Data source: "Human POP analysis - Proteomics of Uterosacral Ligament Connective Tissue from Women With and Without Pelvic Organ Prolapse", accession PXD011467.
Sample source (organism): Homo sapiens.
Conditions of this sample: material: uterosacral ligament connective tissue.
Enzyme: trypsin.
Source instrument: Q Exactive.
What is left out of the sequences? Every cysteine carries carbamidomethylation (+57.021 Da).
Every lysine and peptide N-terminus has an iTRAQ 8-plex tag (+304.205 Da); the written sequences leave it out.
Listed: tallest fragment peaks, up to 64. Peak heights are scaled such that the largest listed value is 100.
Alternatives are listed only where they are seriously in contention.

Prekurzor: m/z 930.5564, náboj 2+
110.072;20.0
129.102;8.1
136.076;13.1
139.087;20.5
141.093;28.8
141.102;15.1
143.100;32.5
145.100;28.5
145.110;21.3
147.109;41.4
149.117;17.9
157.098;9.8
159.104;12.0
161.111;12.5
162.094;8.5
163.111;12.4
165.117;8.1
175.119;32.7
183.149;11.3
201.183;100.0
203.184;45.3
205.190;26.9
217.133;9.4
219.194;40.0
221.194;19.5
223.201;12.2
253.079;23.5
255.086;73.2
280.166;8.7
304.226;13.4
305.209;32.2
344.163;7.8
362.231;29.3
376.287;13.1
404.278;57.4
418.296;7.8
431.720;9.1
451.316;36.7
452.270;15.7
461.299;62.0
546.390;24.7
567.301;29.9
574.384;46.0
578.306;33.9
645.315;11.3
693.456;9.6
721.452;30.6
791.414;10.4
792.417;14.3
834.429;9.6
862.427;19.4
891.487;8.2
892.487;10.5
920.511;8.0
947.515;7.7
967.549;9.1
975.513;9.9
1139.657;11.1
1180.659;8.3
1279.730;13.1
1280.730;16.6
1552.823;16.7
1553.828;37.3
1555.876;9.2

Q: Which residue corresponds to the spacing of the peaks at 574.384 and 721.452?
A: The step is 147.068; phenylalanine (F) has residue mass 147.068 and matches it.

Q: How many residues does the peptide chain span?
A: 11 residues long.

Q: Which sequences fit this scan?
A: VGIFPISYVEK
Estimated confidence: high, 99%

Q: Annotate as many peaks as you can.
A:
b2 461.299
b1 404.278
b3 574.384
y1 451.316
cleaved tag 305.209
b4 721.452
a3 546.390
immonium Y 136.076
a1 376.287
y7 1139.657
a4 693.456

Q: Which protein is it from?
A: Sorbin and SH3 domain-containing protein 2 (SORBS2, O94875), residues 909 to 919.

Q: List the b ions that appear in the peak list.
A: b1, b2, b3 and b4.

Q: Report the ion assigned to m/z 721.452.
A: The ion observed at m/z 721.452 is b4. It represents the first 4 residues (VGIF), charge 1+.

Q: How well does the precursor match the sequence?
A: A theoretical m/z of 930.5582 puts the error at -1.9 ppm.